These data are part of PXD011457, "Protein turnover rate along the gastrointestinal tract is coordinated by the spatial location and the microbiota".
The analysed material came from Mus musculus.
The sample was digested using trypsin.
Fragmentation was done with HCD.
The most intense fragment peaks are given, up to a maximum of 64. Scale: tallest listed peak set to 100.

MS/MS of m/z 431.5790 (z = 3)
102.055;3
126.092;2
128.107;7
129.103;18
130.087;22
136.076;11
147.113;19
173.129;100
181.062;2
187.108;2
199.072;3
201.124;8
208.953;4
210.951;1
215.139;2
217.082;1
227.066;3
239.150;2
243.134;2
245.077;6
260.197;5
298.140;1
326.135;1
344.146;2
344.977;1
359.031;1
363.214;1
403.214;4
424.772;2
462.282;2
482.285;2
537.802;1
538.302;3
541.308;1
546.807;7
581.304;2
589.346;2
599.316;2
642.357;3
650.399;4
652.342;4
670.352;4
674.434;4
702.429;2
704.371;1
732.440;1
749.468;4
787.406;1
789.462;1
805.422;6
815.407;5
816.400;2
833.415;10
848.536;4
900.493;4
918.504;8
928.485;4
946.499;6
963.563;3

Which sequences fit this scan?
SLEDVVRAYLK (99%)

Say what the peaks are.
- Imm-E, 102.055
- y1-H2O, 129.103
- y1-NH3, 130.087
- Imm-Y, 136.076
- y1, 147.113
- a2, 173.129
- b2, 201.124
- int. LE-CO, 215.139
- int. ED-CO, 217.082
- int. ED-H2O, 227.066
- int. LE, 243.134
- int. ED, 245.077
- y2, 260.197
- int. EDV-H2O, 326.135
- int. EDV, 344.146
- y7^2, 424.772
- y8^2, 482.285
- y9-H2O^2, 537.802
- y9^2, 546.807
- y5, 650.399
- y6-NH3, 732.440
- y6, 749.468
- y7, 848.536
- y8, 963.563

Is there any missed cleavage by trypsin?
Yes, 1: after R7.

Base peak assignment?
The ion observed at m/z 173.129 is a2. It represents the first 2 residues (SL), charge 1+, minus CO.

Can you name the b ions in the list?
b2.

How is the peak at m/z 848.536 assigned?
mz=848.536; ion=y7; description=the last 7 residues (VVRAYLK), charge 1+